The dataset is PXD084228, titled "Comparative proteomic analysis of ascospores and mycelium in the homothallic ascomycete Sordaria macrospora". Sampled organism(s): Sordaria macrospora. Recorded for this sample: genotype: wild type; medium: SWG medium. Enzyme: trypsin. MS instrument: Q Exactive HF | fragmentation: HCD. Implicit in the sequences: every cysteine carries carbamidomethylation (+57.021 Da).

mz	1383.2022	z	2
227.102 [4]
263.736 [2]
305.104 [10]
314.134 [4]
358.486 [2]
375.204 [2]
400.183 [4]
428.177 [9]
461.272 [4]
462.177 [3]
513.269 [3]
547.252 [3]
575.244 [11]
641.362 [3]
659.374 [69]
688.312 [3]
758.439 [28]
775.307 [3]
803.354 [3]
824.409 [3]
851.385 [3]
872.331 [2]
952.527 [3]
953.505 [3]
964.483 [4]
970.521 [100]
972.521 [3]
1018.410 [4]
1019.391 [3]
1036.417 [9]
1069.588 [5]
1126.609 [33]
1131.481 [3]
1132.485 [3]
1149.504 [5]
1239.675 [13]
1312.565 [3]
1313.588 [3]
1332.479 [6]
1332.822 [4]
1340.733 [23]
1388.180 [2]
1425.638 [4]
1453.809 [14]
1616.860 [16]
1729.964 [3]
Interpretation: SSATDPESNFIYLTIGVPDVPTSNLK
Estimated confidence: 99%
Modifications: none
Explained intensity: 88%
Backbone bonds with an ion: 13 of 25
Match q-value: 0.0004
Protein match: CS domain-containing protein (SMACR_02474, A0A8S8ZKS4)
Location: 15-40
Organism: Sordaria macrospora
Peak identities: 461.27 y4, 659.37 y6, 758.44 y7, 970.52 y9, 1069.59 y10, 1126.61 y11, 1239.68 y12, 1340.73 y13, 1453.81 y14, 1616.86 y15, 1729.96 y16, 462.18 b5, 775.31 b8, 1036.42 b10, 1149.50 b11, 1312.57 b12, 1425.64 b13, 641.36 y6-H2O, 952.53 y9-H2O, 953.51 y9-NH3, 872.33 b9-NH3, 1018.41 b10-H2O, 1019.39 b10-NH3, 1131.48 b11-H2O, 1132.49 b11-NH3, 227.10 PE internal, 314.13 TDP internal, 375.20 NFI internal, 400.18 PTSN internal, 428.18 PESN internal, 575.24 PESNF internal